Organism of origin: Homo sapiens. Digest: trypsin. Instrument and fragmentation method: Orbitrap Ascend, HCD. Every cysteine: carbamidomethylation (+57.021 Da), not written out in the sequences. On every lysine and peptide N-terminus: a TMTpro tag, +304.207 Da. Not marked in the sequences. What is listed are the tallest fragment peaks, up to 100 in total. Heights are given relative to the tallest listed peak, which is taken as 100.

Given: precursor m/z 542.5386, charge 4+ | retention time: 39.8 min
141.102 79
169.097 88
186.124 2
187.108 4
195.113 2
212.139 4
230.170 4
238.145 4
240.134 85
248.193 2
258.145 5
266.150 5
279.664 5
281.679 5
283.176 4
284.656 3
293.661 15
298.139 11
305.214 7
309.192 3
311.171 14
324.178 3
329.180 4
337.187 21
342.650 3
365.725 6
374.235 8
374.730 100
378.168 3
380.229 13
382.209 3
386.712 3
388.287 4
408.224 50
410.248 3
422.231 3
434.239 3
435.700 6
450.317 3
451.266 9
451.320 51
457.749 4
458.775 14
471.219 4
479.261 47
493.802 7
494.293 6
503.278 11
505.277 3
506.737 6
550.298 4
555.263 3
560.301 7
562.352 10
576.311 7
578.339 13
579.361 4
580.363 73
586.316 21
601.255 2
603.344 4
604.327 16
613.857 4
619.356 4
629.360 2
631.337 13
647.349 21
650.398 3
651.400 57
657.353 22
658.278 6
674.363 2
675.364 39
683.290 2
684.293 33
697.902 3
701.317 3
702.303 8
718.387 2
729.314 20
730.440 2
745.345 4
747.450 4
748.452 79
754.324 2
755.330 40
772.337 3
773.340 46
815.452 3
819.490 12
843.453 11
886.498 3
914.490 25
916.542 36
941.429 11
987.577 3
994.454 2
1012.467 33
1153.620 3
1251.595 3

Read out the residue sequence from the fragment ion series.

A neutral mass of 2166.125 Da follows from the precursor at m/z 542.5386 with charge 4+.

Reading from the C-terminal end, the y series starts at water plus a proton (19.018):
y1 451.320: +432.302 = K(+304.21)
y2 580.363: +129.043 = E
y3 651.400: +71.037 = A
y4 748.452: +97.052 = P
y5 819.490: +71.038 = A
y6 916.542: +97.052 = P
y7 987.577: +71.035 = A
Final y -> MH+: 1179.56 = a gap that this step does not resolve

b ladder as read from the N-terminus, with a proton (1.007) as the base:
b 601.255: +600.248 = a gap that this step does not resolve
b 702.303: +101.048 = T
b 773.340: +71.037 = A
b 941.429: +168.089 = tentatively A + P, order unknown
b 1012.467: +71.038 = A
b 1251.595: +239.128 = a gap that this step does not resolve

Between the cleavages of b 1012.467 and y 987.577, by the precursor mass: 168.10 = tentatively A + P, order unknown

Partial sequence: (600.248 Da)TA(168.089 Da)A(168.10 Da)APAPAEK.

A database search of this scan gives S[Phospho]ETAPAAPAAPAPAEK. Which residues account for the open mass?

- [TMTpro]-S[Phospho]E: calculated 600.248, observed 600.248
- PA: calculated 168.090, observed 168.089
- PA: calculated 168.090, observed 168.10
Peptide mass: 2166.122 Da (calculated).

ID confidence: high
Peak assignments: [(374.730, "y4(2+)"), (169.097, "int(AP)"), (240.134, "int(APA)"), (141.102, "int(AP-CO)"), (748.452, "y4"), (580.363, "y2"), (651.400, "y3"), (451.320, "y1"), (408.224, "int(PAAPA)"), (479.261, "int(PAAPAA)"), (773.340, "b4"), (755.330, "b4-H2O"), (675.364, "b4-H3PO4"), (916.542, "y6"), (1012.467, "b7"), (684.293, "b3-H2O"), (914.490, "b7-H3PO4"), (337.187, "int(PAAP)"), (604.327, "b3-H3PO4"), (458.775, "y6(2+)"), (311.171, "int(APAA)"), (578.339, "y9(2+)"), (819.490, "y5"), (941.429, "b6"), (503.278, "b2-H3PO4"), (298.139, "int(PAE)"), (843.453, "b6-H3PO4"), (562.352, "y2-H2O"), (702.303, "b3"), (305.214, "intact tag"), (365.725, "y4-H2O(2+)"), (494.293, "y7(2+)"), (266.150, "int(PAP)"), (281.679, "y2-H2O(2+)"), (745.345, "a4"), (613.857, "y10(2+)"), (1251.595, "b10"), (410.248, "y5(2+)"), (505.277, "int(PAAPAP)"), (987.577, "y7"), (1153.620, "b10-H3PO4"), (697.902, "y12(2+)"), (994.454, "b7-H2O"), (601.255, "b2"), (730.440, "y4-H2O")]